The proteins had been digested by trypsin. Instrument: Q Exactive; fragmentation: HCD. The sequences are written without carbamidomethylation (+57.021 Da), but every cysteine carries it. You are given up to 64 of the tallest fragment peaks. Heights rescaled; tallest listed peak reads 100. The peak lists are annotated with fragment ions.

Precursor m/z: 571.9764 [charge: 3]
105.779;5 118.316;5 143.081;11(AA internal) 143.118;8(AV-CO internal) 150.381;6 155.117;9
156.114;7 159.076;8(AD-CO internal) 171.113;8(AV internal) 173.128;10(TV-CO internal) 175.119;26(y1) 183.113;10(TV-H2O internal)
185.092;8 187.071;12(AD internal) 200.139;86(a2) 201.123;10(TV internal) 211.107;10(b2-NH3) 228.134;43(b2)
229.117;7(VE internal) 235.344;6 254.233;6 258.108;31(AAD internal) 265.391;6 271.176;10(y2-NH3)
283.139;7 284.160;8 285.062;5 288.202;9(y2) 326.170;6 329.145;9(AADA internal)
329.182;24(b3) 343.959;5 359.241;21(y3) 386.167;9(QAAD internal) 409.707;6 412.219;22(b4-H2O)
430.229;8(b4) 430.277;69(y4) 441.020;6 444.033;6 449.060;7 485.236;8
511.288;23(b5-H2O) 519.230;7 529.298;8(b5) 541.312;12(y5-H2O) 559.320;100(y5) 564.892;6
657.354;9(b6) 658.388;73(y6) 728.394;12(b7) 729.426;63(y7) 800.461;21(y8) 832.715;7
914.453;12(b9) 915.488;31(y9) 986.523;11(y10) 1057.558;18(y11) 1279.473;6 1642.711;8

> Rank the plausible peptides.
NLTTVQAADAAVEAAIR
Match probability: 0.99

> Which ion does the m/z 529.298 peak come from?
Assignment for m/z 529.298: b5, i.e. the first 5 residues (NLTTV), charge 1+.

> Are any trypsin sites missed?
Count: 0.

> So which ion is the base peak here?
The ion observed at m/z 559.320 is y5. It represents the last 5 residues (EAAIR), charge 1+.